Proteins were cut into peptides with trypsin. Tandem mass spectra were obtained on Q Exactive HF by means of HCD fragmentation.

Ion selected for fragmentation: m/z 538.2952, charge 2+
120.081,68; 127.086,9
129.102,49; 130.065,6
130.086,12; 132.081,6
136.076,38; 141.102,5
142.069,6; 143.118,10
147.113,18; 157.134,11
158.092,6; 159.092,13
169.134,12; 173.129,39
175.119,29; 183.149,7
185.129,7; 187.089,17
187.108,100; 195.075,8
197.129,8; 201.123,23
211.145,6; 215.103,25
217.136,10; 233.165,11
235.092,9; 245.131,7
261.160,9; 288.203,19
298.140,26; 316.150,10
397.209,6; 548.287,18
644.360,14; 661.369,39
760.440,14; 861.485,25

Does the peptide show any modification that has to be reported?
No.

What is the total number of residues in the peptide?
Peptide length = 9 residues.

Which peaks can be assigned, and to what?
175.119: y1 +R
288.203: y2 +L
548.287: y4 +ME
661.369: y5 +L
760.440: y6 +V
861.485: y7 +T
215.103: b2 +DV
316.150: b3 +T
158.092: y1-NH3
298.140: b3-H2O
397.209: b4-H2O
187.108: a2
173.129: VT-CO internal
201.123: VT internal
217.136: LM-CO internal
245.131: LM internal

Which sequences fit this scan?
DVTVLMELR, 99%

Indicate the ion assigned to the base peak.
m/z 187.108 is a2: the first 2 residues (DV), charge 1+, minus CO.

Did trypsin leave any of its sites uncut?
No.

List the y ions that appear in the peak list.
y1, y2, y4, y5, y6 and y7.

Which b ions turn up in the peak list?
b2 and b3.